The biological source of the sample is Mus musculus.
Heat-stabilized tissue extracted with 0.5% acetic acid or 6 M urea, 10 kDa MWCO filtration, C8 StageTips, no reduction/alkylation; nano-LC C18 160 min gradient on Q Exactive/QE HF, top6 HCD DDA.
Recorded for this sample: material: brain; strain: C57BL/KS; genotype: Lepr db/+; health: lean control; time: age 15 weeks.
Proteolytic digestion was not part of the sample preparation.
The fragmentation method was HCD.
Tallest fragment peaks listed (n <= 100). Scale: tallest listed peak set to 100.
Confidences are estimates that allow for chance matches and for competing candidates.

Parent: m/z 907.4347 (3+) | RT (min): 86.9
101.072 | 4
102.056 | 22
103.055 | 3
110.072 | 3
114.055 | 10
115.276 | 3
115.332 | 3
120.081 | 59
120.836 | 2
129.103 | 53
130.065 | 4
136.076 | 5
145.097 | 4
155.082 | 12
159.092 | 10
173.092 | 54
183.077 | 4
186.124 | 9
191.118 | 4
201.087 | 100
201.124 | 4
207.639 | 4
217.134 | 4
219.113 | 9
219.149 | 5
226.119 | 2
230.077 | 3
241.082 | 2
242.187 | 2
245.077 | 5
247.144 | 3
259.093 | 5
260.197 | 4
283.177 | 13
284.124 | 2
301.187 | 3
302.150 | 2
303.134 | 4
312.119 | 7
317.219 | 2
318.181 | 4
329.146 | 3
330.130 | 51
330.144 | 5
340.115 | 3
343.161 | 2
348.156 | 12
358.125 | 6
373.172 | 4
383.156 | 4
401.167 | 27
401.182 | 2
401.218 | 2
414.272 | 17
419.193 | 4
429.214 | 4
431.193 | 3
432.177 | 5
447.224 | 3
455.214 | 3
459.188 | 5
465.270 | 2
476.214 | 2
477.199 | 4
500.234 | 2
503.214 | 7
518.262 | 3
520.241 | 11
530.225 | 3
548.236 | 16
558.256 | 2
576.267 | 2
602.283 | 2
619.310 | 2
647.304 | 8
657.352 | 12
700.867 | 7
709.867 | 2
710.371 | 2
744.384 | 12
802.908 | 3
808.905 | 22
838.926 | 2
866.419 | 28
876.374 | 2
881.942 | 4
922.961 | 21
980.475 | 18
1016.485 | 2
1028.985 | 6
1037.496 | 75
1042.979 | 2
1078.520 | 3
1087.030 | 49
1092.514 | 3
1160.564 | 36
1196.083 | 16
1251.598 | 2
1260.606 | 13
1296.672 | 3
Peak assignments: 102.056 = imm(E) | 120.081 = imm(F) | 155.082 = int PG | 159.092 = imm(W) | 173.092 = a2 | 183.077 = b2-H2O | 191.118 = int AF-CO | 201.087 = b2 | 219.113 = int AF | 219.149 = int FV-CO | 230.077 = int ND | 241.082 = int EE-H2O | 245.077 = int DE | 247.144 = int FV | 259.093 = int EE | 312.119 = b3-H2O | 318.181 = int AFV | 329.146 = int VND | 330.130 = b3 | 330.144 = int EAF-H2O | 343.161 = int NDI | 348.156 = int EAF | 373.172 = a4 | 383.156 = b4-H2O | 401.167 = b4 | 447.224 = int EAFV | 465.270 = y7^2+ | 476.214 = int FVND | 477.199 = int EEAF | 520.241 = a5 | 530.225 = b5-H2O | 548.236 = b5 | 619.310 = a6 | 647.304 = b6 | 657.352 = y11^2+ | 700.867 = y12^2+ | 744.384 = y13^2+ | 808.905 = y14^2+ | 866.419 = y15^2+ | 876.374 = b8 | 922.961 = y16^2+ | 980.475 = y17^2+ | 1028.985 = y18-NH3^2+ | 1037.496 = y18^2+ | 1078.520 = y19-NH3^2+ | 1087.030 = y19^2+ | 1160.564 = y20^2+ | 1196.083 = y21^2+ | 1251.598 = y22-H2O^2+ | 1260.606 = y22^2+ | 1296.672 = y11-NH3
Peptide candidates:
1) AEEAFVNDIDESSPGTEWERVARL (confidence 99%)
Modifications: none
Calculated mass: 2719.2726 Da
Backbone bonds with an ion: 13 of 23
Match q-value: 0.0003
Protein: Clathrin light chain A (Clta, O08585)
Taxon: Mus musculus
Observed mass: 2719.282 Da
Residues whose order the peaks leave open: A1-E2, P14-E17, W18-L24